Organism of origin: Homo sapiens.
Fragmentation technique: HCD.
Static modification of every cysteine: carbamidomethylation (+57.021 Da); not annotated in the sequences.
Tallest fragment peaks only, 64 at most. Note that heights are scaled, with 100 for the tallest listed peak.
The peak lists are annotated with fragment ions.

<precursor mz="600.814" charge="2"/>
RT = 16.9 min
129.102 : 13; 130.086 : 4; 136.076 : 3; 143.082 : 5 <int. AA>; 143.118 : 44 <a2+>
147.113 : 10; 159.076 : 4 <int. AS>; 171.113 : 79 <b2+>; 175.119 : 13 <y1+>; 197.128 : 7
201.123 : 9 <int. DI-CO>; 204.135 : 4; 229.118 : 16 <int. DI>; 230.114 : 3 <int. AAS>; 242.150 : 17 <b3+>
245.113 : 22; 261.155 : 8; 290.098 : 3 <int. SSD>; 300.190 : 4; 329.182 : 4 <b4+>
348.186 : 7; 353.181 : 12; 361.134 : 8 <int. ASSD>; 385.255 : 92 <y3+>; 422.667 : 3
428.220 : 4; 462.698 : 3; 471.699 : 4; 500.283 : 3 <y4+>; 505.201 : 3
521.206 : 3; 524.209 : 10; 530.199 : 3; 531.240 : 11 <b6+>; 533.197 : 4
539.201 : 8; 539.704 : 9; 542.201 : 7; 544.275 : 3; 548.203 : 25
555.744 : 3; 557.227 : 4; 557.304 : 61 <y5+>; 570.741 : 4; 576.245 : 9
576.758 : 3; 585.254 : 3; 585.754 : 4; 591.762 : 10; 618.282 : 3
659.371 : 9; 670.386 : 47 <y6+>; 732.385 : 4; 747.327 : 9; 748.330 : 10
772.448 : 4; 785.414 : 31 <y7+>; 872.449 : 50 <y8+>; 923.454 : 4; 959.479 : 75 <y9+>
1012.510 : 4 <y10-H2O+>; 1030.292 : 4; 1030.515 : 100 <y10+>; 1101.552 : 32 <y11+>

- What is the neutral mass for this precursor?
  1199.613 Da, found by subtracting 1.00728 from the m/z and multiplying the difference by 2.

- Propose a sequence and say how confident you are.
  #1 VAASSDIGDPLR: almost certain

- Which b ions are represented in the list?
  b2, b3, b4 and b6.

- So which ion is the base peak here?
  m/z 1030.515 represents y10+, namely the last 10 residues (ASSDIGDPLR), charge 1+.

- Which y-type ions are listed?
  y1, y3, y4, y5, y6, y7, y8, y9, y10 and y11.